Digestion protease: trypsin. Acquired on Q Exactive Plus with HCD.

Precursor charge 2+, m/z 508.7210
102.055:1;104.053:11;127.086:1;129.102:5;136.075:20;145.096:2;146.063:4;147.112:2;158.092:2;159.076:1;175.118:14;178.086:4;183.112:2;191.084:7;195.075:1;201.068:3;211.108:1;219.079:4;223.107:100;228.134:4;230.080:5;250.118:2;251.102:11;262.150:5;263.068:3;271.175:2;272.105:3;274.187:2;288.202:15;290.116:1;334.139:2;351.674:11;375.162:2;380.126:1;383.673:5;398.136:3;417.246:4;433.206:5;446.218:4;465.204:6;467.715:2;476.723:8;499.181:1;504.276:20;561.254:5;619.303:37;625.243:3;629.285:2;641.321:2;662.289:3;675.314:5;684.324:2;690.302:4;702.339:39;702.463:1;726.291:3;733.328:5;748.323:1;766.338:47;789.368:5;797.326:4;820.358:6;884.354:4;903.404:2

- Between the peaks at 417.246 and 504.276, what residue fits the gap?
  The distance between the peaks is 87.030, which fits the residue mass of serine (S), 87.032.

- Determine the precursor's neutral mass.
  Evaluating 2 × (m/z − 1.00728) gives 1015.427 Da.

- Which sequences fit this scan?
  SYM(ox)DSEIR, near certain

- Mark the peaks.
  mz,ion
102.055,Imm-E
104.053,Imm-M
136.075,Imm-Y
158.092,y(1)-NH3+
175.118,y(1)+
223.107,a(2)+
251.102,b(2)+
263.068,int(M(ox)D)
271.175,y(2)-NH3+
288.202,y(2)+
334.139,b(3)-CH4SO+
351.674,y(6)-CH4SO++
375.162,y(6)-NH3++
380.126,b(3)-H2O+
383.673,y(6)++
398.136,b(3)+
417.246,y(3)+
433.206,y(7)-CH4SO++
465.204,y(7)++
476.723,precursor-CH4SO++
504.276,y(4)+
619.303,y(5)+
702.339,y(6)-CH4SO+
748.323,y(6)-H2O+
766.338,y(6)+
Apparently also in the isolation window: MSATDGMM(ox)R [z=2] - b(2)+ 219.079, b(3)+ 290.116, y(5)+ 625.243, y(6)+ 726.291, y(7)+ 797.326, y(8)+ 884.354